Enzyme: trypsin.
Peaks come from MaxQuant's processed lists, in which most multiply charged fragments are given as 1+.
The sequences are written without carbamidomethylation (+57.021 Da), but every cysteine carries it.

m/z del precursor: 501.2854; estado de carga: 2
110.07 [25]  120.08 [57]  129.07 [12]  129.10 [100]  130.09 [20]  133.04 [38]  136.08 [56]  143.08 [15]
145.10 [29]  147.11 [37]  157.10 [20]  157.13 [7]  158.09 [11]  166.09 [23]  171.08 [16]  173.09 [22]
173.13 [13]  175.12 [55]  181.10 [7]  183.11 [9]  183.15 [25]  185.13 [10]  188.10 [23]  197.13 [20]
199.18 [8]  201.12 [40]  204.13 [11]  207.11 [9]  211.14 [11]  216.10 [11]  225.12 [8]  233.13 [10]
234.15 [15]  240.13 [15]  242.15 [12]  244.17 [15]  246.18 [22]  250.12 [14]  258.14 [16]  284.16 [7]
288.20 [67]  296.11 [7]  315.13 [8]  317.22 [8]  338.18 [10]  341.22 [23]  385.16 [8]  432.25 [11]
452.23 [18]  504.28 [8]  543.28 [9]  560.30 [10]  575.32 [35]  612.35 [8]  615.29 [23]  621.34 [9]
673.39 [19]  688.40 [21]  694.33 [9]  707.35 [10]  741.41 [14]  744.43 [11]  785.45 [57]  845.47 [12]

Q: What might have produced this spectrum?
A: GVTALQADVK
Reliability: 99%

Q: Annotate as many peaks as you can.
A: a2+ = 129.10 | y1+ = 147.11 | y2+ = 246.18 | y1-NH3+ = 130.09 | b2+ = 157.10 | y6+ = 673.39 | b3+ = 258.14 | b3-H2O+ = 240.13 | y8+ = 845.47 | y4+ = 432.25 | y7+ = 744.43 | y5+ = 560.30 | y5-NH3+ = 543.28 | internal QAD = 315.13

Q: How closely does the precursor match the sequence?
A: With a calculated m/z of 501.2849, the error comes to +0.9 ppm.

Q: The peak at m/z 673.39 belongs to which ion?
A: The peak at m/z 673.39 is y6+: the last 6 residues (LQADVK), charge 1+.

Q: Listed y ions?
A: y1, y2, y4, y5, y6, y7 and y8.

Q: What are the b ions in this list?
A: b2 and b3.